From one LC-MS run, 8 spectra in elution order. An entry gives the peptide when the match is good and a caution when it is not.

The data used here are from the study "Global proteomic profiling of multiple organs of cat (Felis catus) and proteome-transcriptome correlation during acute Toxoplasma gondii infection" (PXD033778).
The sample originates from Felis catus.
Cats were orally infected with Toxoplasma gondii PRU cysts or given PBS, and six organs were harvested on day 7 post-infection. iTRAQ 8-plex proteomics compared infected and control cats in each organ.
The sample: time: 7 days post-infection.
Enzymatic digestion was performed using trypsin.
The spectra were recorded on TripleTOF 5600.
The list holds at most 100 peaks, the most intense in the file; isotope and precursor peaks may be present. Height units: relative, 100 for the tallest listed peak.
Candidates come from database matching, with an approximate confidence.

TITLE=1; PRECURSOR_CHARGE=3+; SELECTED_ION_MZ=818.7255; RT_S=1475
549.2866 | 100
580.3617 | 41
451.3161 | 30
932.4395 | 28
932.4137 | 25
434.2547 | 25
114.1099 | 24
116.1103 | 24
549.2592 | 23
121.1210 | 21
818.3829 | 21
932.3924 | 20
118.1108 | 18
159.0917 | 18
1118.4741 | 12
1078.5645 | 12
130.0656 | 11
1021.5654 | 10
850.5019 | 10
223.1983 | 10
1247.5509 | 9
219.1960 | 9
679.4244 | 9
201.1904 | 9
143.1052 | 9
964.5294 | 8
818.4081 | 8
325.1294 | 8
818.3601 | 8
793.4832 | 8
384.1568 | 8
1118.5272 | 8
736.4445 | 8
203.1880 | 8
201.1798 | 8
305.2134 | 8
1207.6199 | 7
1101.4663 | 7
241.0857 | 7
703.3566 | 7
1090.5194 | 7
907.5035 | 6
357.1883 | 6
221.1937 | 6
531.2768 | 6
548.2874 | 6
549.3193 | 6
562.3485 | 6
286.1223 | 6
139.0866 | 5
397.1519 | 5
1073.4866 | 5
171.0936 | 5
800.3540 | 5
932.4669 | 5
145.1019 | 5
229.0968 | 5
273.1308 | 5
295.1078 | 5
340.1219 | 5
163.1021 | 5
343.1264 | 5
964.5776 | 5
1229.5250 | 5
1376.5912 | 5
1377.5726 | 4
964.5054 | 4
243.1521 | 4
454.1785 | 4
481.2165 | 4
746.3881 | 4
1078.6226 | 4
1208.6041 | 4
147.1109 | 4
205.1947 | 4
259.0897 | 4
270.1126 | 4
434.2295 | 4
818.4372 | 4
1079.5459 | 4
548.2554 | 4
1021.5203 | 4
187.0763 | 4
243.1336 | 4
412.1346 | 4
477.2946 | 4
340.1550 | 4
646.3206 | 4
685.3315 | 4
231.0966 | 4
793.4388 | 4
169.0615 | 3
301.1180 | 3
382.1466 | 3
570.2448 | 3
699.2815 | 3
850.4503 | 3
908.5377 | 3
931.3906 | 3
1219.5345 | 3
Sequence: (+304.21)-EDPGDNWEEGGGGGGGVEK(+304.21) [99%]
Precursor mass error: -0.4 ppm
Intensity explained: 51%
Backbone bonds with an ion: 16 of 18
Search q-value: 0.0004
Peak annotations:
549.29: b2
580.36: y2
451.32: y1
932.41: b6
434.25: b1
114.11: reporter
116.11: reporter
121.12: reporter
118.11: reporter
159.09: imm W
1078.56: y10
1021.57: y9
850.50: y6
1247.55: b8
679.42: y3
964.53: y8
793.48: y5
1118.53: b7
736.44: y4
305.21: tag ion
1207.62: y11
1101.47: b7-17
703.36: b4
907.50: y7
531.28: b2-18
562.35: y2-18
1229.53: b8-18
1376.59: b9

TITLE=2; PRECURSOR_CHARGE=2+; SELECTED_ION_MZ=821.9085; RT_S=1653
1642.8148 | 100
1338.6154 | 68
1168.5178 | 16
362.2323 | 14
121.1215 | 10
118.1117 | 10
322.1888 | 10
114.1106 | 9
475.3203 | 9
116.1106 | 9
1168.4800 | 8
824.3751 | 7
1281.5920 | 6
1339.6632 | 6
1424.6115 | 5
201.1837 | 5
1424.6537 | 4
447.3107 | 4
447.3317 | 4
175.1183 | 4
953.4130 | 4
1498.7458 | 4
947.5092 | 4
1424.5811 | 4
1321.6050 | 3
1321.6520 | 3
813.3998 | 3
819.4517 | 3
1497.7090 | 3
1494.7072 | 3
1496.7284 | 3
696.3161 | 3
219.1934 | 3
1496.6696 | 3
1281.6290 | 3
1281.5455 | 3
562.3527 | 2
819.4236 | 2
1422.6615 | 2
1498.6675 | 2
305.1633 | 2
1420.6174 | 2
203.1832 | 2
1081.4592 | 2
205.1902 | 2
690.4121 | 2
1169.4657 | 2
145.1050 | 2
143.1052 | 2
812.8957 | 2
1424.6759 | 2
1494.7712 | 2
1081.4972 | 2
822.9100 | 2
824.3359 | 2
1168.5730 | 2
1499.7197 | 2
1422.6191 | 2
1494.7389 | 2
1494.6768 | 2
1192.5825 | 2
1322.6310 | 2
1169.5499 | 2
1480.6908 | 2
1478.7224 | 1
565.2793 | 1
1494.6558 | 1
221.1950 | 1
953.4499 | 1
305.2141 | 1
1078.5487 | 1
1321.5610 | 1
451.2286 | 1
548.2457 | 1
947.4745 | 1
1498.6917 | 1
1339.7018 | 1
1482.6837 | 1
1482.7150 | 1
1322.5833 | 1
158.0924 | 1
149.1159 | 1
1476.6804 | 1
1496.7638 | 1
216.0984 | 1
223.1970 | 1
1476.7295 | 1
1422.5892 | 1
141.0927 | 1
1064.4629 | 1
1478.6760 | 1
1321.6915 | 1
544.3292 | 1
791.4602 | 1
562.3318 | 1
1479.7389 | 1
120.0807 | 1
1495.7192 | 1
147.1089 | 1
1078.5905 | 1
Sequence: (+304.21)-GISQEQMNEFR [99%]
Precursor mass error: -3.8 ppm
Intensity explained: 55%
Backbone bonds with an ion: 10 of 10
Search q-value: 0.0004
Peak annotations:
1642.81: precursor
1168.52: y9
362.23: b1
121.12: reporter
118.11: reporter
322.19: y2
114.11: reporter
475.32: b2
116.11: reporter
824.38: y6
1281.59: y10
447.33: a2
175.12: y1
953.41: y7
947.51: b6
1321.65: b9
813.40: precursor-17^2
819.45: b5
696.32: y5
562.35: b3
305.16: y2-17
1081.46: y8
690.41: b4
812.90: precursor-18^2
1192.58: b8
565.28: y4
305.21: tag ion
1078.55: b7
451.23: y3
548.25: y4-17
158.09: y1-17
1064.46: y8-17
791.46: a5

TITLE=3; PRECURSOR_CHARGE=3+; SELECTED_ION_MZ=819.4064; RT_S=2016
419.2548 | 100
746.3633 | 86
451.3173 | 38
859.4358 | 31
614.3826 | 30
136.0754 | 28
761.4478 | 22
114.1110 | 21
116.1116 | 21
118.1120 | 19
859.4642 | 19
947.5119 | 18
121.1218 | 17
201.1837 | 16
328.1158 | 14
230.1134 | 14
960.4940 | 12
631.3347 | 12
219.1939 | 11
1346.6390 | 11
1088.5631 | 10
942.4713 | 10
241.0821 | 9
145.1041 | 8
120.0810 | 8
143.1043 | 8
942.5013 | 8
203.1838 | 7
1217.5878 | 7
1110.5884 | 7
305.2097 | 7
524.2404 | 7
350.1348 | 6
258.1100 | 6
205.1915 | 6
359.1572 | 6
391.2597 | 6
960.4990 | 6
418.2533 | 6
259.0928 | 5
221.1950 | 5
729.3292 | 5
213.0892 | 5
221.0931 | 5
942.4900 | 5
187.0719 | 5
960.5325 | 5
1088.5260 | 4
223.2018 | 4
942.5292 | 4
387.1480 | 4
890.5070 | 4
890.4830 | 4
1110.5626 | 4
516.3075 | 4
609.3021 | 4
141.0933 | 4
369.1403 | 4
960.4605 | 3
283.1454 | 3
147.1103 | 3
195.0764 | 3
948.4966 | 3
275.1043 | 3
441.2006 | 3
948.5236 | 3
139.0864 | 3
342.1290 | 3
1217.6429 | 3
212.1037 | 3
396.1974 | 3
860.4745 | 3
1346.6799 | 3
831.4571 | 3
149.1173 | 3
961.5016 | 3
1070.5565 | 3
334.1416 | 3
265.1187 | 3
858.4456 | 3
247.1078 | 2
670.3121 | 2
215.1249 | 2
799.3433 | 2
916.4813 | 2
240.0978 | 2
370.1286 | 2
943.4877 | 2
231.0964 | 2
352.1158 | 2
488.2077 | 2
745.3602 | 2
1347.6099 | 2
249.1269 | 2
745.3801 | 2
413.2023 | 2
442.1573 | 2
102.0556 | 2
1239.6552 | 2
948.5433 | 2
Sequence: (+304.21)-NPDDITQEEYGEFYK(+304.21) [99%]
Precursor mass error: -1.3 ppm
Intensity explained: 72%
Backbone bonds with an ion: 14 of 14
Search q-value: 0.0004
Peak annotations:
419.25: b1
746.36: b4
451.32: y1
859.44: b5
614.38: y2
136.08: imm Y
761.45: y3
114.11: reporter
116.11: reporter
118.11: reporter
947.51: y5
121.12: reporter
328.12: internal PDD
230.11: internal TQ
960.49: b6
631.33: b3
1346.64: b9
1088.56: b7
241.08: internal EE-18
1217.59: b8
1110.59: y6
305.21: tag ion
350.13: internal EYG
258.11: internal QE
359.16: internal TQE
391.26: a1
259.09: internal EE
729.33: b4-17
221.09: internal YG
942.49: b6-18
187.07: internal GE
387.15: internal QEE
890.48: y4
516.31: b2
369.14: internal QEE-18
441.20: internal PDDI
948.52: y5 13C
212.10: internal TQ-18
961.50: b6 13C
1070.56: b7-18
334.14: internal GEF
240.10: internal QE-18
943.49: b6-18 13C
231.10: internal EE-28
102.06: imm E

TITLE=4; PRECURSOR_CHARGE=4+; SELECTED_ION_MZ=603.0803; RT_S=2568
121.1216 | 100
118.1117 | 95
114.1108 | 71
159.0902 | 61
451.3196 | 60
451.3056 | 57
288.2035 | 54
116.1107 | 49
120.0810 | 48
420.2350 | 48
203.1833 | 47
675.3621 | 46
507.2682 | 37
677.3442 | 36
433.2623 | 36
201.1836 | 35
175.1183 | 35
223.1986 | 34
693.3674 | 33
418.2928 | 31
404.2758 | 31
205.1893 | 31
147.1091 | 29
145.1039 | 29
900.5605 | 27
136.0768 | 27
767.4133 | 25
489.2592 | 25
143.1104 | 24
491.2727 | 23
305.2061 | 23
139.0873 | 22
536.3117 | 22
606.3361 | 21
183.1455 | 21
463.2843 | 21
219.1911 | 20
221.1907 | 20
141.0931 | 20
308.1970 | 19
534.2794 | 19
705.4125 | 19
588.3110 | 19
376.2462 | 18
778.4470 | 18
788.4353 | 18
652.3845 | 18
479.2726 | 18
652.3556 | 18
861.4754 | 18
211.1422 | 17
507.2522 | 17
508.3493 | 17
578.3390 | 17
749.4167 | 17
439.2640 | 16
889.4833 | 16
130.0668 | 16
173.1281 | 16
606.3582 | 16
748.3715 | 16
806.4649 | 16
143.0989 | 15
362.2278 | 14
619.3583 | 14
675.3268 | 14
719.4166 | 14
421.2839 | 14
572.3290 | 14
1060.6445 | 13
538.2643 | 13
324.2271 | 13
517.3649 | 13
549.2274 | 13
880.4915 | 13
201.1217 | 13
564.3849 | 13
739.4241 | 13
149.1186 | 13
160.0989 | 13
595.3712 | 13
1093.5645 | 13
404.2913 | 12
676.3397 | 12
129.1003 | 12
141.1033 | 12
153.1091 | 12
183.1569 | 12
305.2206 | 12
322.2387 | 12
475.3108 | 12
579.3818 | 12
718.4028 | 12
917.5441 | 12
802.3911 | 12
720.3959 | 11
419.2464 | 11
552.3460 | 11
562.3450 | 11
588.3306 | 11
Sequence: (+304.21)-DSVSITWEPPLLDGGSK(+304.21) [99%]
Precursor mass error: -5.3 ppm
Intensity explained: 37%
Backbone bonds with an ion: 11 of 16
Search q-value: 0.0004
Peak annotations:
121.12: reporter
118.11: reporter
114.11: reporter
159.09: imm W
451.32: y1
116.11: reporter
420.24: b1
675.36: b4-18
507.27: b2
693.37: b4
767.41: y5
489.26: b2-18
606.34: b3
308.20: internal PPL
788.44: b5-18
652.38: y4
479.27: a2
578.34: a3
749.42: y5-18
889.48: b6-18
806.46: b5
324.23: internal PLL
880.49: y6
595.37: y3
1093.56: b7
588.33: b3-18

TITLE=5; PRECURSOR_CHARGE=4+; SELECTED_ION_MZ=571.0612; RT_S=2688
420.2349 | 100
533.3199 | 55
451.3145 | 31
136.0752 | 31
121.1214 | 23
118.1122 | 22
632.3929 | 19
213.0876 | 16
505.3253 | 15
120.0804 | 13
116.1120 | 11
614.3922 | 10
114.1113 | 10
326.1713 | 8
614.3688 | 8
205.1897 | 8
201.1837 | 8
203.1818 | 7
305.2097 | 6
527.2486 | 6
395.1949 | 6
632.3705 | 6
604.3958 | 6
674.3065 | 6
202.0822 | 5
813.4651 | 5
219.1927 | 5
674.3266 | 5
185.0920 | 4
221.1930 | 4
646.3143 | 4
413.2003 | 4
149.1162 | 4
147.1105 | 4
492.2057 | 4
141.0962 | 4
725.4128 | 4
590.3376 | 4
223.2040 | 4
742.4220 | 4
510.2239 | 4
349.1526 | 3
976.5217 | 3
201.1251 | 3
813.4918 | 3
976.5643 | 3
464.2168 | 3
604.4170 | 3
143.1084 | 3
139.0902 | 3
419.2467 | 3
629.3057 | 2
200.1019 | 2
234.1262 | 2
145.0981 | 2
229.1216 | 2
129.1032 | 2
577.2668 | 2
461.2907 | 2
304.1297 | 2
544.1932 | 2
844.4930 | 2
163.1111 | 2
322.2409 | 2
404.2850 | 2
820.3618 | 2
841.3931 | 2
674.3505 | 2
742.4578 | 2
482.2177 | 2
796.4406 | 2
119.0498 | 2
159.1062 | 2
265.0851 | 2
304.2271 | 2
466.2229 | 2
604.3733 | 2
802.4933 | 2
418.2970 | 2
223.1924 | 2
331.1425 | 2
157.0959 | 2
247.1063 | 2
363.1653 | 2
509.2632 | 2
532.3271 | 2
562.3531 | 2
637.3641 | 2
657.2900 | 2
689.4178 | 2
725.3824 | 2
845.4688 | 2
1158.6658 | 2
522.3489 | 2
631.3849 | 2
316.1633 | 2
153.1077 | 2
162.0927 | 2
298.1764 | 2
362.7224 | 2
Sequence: (+304.21)-DLVPDLSNFYAQYK(+304.21) [99%]
Precursor mass error: -4.1 ppm
Intensity explained: 62%
Backbone bonds with an ion: 8 of 13
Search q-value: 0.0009
Peak annotations:
420.23: b1
533.32: b2
451.31: y1
136.08: imm Y
121.12: reporter
118.11: reporter
632.39: b3
505.33: a2
116.11: reporter
614.39: y2
114.11: reporter
326.17: internal PDL
305.21: tag ion
604.40: a3
674.31: internal PDLSNF
202.08: internal SN
813.47: y4
413.20: internal PDLS
725.41: y3-17
742.42: y3
976.52: y5
200.10: internal AQ
796.44: y4-17
363.17: internal YAQ

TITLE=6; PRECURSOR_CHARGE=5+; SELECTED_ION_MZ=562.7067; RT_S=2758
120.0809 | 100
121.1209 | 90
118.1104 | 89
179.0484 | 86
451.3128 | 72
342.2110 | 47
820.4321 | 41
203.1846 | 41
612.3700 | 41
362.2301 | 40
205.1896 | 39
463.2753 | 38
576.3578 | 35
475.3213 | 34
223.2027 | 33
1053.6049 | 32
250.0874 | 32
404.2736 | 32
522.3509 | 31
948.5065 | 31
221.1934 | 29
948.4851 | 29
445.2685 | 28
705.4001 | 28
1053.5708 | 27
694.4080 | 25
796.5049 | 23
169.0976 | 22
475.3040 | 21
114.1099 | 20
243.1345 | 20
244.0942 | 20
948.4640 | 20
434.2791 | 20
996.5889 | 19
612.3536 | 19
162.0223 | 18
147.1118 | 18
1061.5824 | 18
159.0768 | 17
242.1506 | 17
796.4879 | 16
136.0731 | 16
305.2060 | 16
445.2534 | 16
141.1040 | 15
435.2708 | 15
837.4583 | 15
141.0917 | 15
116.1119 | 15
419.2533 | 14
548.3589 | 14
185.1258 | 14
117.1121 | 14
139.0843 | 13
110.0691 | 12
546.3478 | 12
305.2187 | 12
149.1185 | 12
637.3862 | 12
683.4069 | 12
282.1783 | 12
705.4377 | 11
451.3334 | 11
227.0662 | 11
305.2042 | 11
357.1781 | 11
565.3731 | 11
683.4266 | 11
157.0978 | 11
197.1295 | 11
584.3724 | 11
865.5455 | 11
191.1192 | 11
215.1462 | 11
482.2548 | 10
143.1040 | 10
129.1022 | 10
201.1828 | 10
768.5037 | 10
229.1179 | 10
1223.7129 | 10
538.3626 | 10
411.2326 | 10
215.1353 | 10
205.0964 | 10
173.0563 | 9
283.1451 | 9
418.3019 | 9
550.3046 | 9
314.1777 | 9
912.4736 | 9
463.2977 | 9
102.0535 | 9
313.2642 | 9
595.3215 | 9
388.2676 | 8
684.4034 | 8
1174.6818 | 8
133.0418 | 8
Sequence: (+304.21)-GTLEDQIISANPLLEAFGNAK(+304.21) [80%]; else (+304.21)-GTLEDQIIQANPALEAFGNAK(+304.21) via the M+1 peak [10%]
More than one peptide fits the precursor and some of the fragments.
Peak annotations for the first candidate:
121.12: reporter
118.11: reporter
451.31: y1
820.43: b5
362.23: b1
463.28: b2
576.36: b3
522.35: y2
948.49: b6
445.27: b2-18
705.40: b4
114.11: reporter
434.28: y1-17
1061.58: b7
116.11: reporter
548.36: a3
117.11: reporter
102.05: imm E

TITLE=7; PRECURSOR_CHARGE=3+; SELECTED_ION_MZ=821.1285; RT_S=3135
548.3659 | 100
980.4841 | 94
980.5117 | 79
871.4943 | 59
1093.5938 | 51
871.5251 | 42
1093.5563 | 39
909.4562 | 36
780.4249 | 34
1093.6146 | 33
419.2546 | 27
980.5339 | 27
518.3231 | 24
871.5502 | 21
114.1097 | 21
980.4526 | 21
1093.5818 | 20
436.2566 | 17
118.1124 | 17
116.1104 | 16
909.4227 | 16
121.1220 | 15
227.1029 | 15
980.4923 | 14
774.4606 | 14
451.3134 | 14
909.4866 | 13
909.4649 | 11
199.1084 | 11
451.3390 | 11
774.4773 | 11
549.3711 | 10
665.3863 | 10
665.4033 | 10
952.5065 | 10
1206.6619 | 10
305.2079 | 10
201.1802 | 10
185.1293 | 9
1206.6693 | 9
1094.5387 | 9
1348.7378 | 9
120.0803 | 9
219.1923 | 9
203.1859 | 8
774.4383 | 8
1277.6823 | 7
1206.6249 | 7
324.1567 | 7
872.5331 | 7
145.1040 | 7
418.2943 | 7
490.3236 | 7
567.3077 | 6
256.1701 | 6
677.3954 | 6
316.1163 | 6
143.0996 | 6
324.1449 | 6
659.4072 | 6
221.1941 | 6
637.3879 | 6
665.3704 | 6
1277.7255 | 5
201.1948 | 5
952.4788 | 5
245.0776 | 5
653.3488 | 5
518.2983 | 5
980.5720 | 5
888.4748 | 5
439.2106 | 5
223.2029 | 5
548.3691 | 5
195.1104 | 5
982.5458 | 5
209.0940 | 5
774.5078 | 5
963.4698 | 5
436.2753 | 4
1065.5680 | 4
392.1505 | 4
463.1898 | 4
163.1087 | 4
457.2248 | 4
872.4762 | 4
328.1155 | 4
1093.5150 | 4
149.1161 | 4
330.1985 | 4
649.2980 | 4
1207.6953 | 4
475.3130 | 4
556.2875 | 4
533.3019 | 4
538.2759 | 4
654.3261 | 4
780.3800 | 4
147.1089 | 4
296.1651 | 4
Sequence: (+304.21)-NVFDEAILAALEPPEPK(+304.21) [99%]
Precursor mass error: -3.6 ppm
Intensity explained: 29%
Backbone bonds with an ion: 14 of 16
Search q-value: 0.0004
Peak annotations:
871.53: y5
780.42: b4
419.25: b1
518.32: b2
114.11: reporter
1093.58: b7
436.26: y5^2
118.11: reporter
116.11: reporter
121.12: reporter
980.49: b6
774.46: y4
451.31: y1
909.46: b5
665.39: b3
952.51: a6
1206.67: b8
1348.74: b10
1277.68: b9
324.16: internal EPP
872.53: y5 13C
490.32: a2
659.41: y3-18
637.39: a3
548.37: y2
982.55: y6-18
963.47: b6-17
330.20: y3-18^2

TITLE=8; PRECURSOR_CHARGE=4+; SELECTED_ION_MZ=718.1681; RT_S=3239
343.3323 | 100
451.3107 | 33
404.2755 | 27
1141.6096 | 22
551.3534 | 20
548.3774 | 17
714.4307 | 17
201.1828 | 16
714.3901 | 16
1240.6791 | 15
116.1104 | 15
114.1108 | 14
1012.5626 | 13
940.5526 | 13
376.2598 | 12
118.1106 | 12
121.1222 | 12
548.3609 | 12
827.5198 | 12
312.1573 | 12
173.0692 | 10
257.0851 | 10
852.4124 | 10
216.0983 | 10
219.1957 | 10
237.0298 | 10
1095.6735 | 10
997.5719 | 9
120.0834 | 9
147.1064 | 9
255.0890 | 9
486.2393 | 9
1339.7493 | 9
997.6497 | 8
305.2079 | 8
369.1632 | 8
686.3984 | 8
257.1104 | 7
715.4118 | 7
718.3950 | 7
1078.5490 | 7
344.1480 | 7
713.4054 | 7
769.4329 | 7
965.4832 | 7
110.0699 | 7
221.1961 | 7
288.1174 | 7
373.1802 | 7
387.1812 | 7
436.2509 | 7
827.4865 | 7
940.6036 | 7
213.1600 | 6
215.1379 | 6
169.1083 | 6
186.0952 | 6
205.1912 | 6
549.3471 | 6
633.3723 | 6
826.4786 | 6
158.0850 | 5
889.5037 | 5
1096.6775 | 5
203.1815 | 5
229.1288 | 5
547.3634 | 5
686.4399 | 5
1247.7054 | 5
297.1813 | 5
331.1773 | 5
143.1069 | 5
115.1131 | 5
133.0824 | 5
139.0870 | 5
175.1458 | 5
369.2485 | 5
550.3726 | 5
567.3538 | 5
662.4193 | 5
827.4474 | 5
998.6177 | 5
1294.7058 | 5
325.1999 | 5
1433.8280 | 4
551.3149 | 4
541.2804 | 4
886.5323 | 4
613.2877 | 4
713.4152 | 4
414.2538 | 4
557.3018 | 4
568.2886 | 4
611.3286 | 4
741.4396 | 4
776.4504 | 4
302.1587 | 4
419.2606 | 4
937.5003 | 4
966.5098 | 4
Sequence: (+304.21)-VFYLLGVDTLVVTNAAGGLNPK(+304.21) [90%]
Precursor mass error: -4.9 ppm
Intensity explained: 20%
Backbone bonds with an ion: 6 of 21
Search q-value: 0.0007
Peak annotations:
451.31: y1
404.28: b1
551.35: b2
548.38: y2
116.11: reporter
114.11: reporter
118.11: reporter
121.12: reporter
305.21: tag ion
827.49: b4
115.11: reporter
662.42: y3
1294.71: b9-18